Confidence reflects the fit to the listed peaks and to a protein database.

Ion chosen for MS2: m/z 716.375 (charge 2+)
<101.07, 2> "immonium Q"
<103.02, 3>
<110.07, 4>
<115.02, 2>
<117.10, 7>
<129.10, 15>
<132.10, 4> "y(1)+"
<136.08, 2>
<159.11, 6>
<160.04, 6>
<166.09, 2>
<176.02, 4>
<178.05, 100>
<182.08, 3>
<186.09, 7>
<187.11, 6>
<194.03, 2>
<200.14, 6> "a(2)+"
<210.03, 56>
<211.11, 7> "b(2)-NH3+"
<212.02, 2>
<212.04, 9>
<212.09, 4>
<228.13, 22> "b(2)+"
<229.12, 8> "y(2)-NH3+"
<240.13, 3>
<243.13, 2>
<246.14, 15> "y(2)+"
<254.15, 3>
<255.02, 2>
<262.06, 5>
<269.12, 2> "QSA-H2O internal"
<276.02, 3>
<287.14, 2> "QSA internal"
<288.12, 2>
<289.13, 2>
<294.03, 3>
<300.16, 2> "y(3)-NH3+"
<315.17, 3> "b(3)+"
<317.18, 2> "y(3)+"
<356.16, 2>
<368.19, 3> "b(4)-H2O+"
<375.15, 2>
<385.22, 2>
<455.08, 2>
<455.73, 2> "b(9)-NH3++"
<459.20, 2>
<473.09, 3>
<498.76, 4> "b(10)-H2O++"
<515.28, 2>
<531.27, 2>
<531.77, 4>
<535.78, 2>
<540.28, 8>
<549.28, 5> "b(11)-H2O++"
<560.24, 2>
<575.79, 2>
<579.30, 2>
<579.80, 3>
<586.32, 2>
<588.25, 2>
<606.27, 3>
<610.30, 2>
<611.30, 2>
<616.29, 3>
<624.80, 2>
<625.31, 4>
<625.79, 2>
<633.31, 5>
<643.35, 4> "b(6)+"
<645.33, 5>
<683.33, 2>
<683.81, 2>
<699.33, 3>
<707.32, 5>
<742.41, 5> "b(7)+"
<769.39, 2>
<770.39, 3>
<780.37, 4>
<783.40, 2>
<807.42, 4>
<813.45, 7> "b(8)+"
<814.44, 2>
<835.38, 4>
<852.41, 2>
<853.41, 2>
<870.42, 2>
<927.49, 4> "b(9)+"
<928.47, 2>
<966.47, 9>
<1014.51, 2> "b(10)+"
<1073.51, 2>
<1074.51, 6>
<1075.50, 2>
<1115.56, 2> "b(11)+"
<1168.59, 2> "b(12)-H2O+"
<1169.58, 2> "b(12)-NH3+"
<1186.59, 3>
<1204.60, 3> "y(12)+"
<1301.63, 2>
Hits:
1) VQSAKEVANSTANL - 99%
PTMs: none | Molecular formula: C59H102N18O23 | Intensity explained: 23% | Cleavages seen: 10 of 13 | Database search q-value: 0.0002 | Neutral mass: 1430.735 Da | Order taken from the database: V1-Q2, A4-E6

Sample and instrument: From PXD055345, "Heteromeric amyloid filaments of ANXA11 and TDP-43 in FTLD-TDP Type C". Source organism: Homo sapiens. The sample: material: prefrontal cortex, sarkosyl-insoluble filament extract; clinical group: FTLD-TDP type C; extract: sarkosyl-insoluble, chymotrypsin digest; fraction: 2. The proteins were cleaved with chymotrypsin. Fragment spectra were generated by HCD and measured on Q Exactive Plus.